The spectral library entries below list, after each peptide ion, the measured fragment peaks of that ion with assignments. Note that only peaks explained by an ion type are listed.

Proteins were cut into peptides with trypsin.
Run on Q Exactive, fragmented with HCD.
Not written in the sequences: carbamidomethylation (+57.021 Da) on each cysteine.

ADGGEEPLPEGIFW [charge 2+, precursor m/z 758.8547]
    120.082 | 87 (imm F)
    159.093 | 23 (imm W)
    183.150 | 6 (internal PL-CO)
    187.073 | 5 (b2)
    205.098 | 93 (y1)
    211.145 | 9 (internal PL)
    227.103 | 8 (internal EP)
    244.094 | 9 (b3)
    261.160 | 5 (internal IF)
    284.125 | 13 (internal PEG)
    352.167 | 100 (y2)
    397.210 | 32 (internal LPEG)
    412.149 | 6 (b5-H2O)
    430.159 | 5 (b5)
    494.262 | 6 (internal PLPEG)
    544.279 | 12 (internal PEGIF)
    559.202 | 14 (b6)
    607.347 | 15 (internal PLPEGI)
    741.344 | 10 (a8)
    748.370 | 44 (y6)
    751.331 | 12 (b8-H2O)
    769.339 | 39 (b8)
    958.508 | 10 (y8)
    1052.461 | 23 (b11)
    1147.529 | 6 (b12-H2O)
    1165.544 | 20 (b12)
Confidence: 99%

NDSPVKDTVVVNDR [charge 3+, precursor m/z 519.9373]
    169.134 | 5 (internal PV-CO)
    171.150 | 12 (internal VV-CO)
    175.120 | 27 (y1)
    185.093 | 5 (internal SP)
    197.129 | 5 (internal PV)
    199.072 | 4 (internal DT-H2O)
    199.145 | 8 (internal VV)
    201.124 | 5 (internal TV)
    202.083 | 11 (a2)
    213.051 | 8 (b2-NH3)
    217.083 | 5 (internal DT)
    230.078 | 34 (b2)
    252.133 | 4 (y4^2)
    273.120 | 4 (y2-NH3)
    301.667 | 8 (y5^2)
    317.110 | 9 (b3)
    387.163 | 5 (y3-NH3)
    404.190 | 36 (y3)
    420.201 | 4 (b8-H2O^2)
    429.205 | 4 (b8^2)
    440.253 | 4 (internal PVKD)
    444.247 | 4 (internal VKDT)
    503.259 | 76 (y4)
    523.289 | 12 (y9^2)
    541.301 | 5 (internal PVKDT)
    602.328 | 100 (y5)
    621.347 | 15 (y11^2)
    640.370 | 6 (internal PVKDTV)
    655.859 | 6 (y12-H2O^2)
    664.866 | 21 (y12^2)
    701.397 | 12 (y6)
    722.379 | 4 (y13^2)
    756.355 | 6 (b7)
    802.444 | 8 (y7)
    839.393 | 16 (b8-H2O)
    857.403 | 26 (b8)
    917.473 | 16 (y8)
    938.461 | 5 (b9-H2O)
    956.472 | 13 (b9)
    1045.569 | 7 (y9)
Confidence: 99%